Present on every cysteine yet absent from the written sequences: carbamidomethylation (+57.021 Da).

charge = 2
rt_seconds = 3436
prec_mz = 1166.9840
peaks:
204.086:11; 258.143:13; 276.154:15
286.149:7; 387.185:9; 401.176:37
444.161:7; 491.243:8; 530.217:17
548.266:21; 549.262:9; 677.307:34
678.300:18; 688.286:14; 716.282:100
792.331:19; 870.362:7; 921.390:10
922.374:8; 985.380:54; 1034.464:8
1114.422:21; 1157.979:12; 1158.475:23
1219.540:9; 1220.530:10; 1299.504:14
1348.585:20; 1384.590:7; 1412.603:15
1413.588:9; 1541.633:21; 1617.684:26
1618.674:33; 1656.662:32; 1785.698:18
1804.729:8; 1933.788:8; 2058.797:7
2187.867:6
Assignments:
- 276.154: y2 +EK
- 491.243: y4 +SQ
- 548.266: y5 +G
- 677.307: y6 +E
- 792.331: y7 +D
- 921.390: y8 +E
- 1034.464: y9 +L
- 1219.540: y11 +GQ
- 1348.585: y12 +E
- 1617.684: y15 +PGD
- 286.149: b2 +RE
- 401.176: b3 +D
- 530.217: b4 +E
- 716.282: b6 +GE
- 870.362: b8 +PG
- 985.380: b9 +D
- 1114.422: b10 +E
- 1299.504: b12 +GQ
- 1412.603: b13 +L
- 1541.633: b14 +E
- 1656.662: b15 +D
- 1785.698: b16 +E
- 258.143: y2-H2O
- 387.185: y3-NH3
- 688.286: a6
- 1384.590: a13
- 1157.979: precursor-H2O++
- 1158.475: precursor-NH3++
- 1618.674: y15 13C
Suggested sequence: REDEGEPGDEGQLEDEGSQEK (99%)
Modified residues: none
Elemental formula: C91H141N27O45
Monoisotopic mass: 2331.9575 Da
Mass error: -1.7 ppm
Measured neutral mass: 2331.953 Da
Residues the ladder does not order: R1-E2, G5-E6, P7-G8, G11-Q12, S18-Q19, E20-K21

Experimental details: Organisms in this study: Macaca mulatta and Rattus norvegicus. Digest: trypsin. Instrument = Q Exactive.